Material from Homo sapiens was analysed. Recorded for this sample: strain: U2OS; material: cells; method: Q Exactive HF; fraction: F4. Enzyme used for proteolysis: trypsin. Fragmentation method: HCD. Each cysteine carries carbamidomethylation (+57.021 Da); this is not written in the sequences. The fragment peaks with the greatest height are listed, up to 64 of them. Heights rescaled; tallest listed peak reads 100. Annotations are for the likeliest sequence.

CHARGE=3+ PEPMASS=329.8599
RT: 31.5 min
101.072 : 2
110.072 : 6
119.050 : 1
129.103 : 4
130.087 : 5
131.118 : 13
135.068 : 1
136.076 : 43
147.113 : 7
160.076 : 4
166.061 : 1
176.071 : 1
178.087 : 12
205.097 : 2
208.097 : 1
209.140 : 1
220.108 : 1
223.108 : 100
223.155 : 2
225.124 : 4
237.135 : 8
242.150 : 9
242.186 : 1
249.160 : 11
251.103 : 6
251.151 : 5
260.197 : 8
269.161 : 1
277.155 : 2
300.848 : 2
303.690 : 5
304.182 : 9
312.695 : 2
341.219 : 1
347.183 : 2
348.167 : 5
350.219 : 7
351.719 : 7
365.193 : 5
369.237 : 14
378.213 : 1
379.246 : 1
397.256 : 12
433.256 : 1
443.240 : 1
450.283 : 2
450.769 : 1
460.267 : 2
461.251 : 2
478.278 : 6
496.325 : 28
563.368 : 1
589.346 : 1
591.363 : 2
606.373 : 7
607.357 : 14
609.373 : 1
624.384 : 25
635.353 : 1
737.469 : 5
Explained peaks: 147.113 [y1], 260.197 [y2], 397.256 [y3], 496.325 [y4], 624.384 [y5], 312.695 [y5++], 737.469 [y6], 369.237 [y6++], 450.769 [y7++], 300.848 [y7+++], 251.103 [b2], 129.103 [y1-H2O], 130.087 [y1-NH3], 242.186 [y2-H2O], 379.246 [y3-H2O], 607.357 [y5-NH3], 304.182 [y5-NH3++], 223.108 [a2], 209.140 [int. VH-CO], 223.155 [int. HL-CO], 237.135 [int. VH], 242.150 [int. LQ], 249.160 [int. YL-CO], 251.151 [int. HL], 277.155 [int. YL], 341.219 [int. LQV], 350.219 [int. VHL], 365.193 [int. QVH], 478.278 [int. LQVH], 101.072 [imm(Q)], 110.072 [imm(H)], 136.076 [imm(Y)]
Candidate: SYLQVHLK
Match probability: 99%
Chemical formula: C46H74N12O12
Precursor error: +3.0 ppm
Backbone bonds with an ion: 7 of 7
Protein match: Zinc finger protein 45 (ZNF45, Q02386)
Protein positions: 289-296
Precursor neutral mass: 986.558 Da